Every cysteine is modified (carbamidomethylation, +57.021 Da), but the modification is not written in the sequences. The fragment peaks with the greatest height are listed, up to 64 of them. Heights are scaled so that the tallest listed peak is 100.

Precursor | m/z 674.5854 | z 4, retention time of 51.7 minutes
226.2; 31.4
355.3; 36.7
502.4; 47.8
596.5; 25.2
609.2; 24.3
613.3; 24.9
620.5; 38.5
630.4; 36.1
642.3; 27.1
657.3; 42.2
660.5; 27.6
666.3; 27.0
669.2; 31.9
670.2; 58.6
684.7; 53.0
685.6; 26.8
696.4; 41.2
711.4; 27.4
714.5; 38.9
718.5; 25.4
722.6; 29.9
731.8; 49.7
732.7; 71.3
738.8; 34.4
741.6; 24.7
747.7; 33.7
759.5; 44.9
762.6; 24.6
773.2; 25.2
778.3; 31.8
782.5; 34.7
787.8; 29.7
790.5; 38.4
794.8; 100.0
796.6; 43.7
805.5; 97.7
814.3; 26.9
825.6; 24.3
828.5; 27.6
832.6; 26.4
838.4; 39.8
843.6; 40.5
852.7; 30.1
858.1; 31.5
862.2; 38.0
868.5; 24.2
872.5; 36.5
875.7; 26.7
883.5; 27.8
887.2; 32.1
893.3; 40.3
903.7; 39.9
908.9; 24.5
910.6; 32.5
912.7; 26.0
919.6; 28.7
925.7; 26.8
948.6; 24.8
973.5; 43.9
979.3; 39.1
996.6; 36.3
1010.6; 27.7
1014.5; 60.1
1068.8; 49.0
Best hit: HLSDSELQASHADAFLTLEKPKEE, 0.99
PTMs: none
Molecular formula: C117H183N31O42
Precursor error: -0.4 ppm
Protein's organism: Pogona vitticeps
Observed mass: 2694.312 Da
Residues the ladder does not order: H1-E6, S10-D13, P21-E24
Annotation: {"b15^2+": 805.5, "y18^2+": 1014.5, "parent-18^4+": 670.2, "b14^2+": 731.8, "y4": 502.4, "y6": 759.5, "y8": 973.5, "b13^2+": 696.4, "b16^2+": 862.2, "y7": 872.5, "y5": 630.4, "b7": 782.5, "b8": 910.6, "b6": 669.2, "y15^2+": 858.1, "b17^2+": 912.7, "y17-18^2+": 948.6}

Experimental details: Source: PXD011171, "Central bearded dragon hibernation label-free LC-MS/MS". Species of origin: Pogona vitticeps. enzyme=trypsin. Acquisition was done on Orbitrap Fusion Lumos. The fragment scans are low resolution (about ±0.5 m/z).